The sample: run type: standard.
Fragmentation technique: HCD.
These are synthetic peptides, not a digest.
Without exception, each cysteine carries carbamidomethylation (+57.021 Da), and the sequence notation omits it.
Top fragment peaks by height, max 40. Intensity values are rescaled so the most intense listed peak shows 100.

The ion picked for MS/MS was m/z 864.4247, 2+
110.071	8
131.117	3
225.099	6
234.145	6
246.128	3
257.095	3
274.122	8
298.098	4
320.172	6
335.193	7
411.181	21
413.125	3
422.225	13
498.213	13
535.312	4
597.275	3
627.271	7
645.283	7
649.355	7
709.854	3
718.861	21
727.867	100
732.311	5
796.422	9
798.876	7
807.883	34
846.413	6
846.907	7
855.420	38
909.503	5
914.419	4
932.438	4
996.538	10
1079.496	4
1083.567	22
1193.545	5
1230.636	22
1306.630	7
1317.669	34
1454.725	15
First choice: ICHSFSSLFNLSTSK, probability 0.99
PTMs: only the fixed ones
Monoisotopic mass: 1726.8349 Da
Explained intensity: 94%
Backbone bonds with an ion: 13 of 14
Order not fixed by the main ion series: S14-K15
Fragment assignments:
mz,ion
110.071,H immonium
225.099,int. HS
234.145,y2
246.128,a2
274.122,b2
298.098,int. CH
335.193,y3
411.181,b3
422.225,y4
498.213,b4
535.312,y5
597.275,b10++
627.271,b5-H2O
645.283,b5
649.355,y6
718.861,y13-H2O++
727.867,y13++
732.311,b6
796.422,y7
798.876,y14-H2O++
807.883,y14++
855.420,prec-H2O++
909.503,y8
914.419,b8-H2O
932.438,b8
996.538,y9
1079.496,b9
1083.567,y10
1193.545,b10
1230.636,y11
1306.630,b11
1317.669,y12
1454.725,y13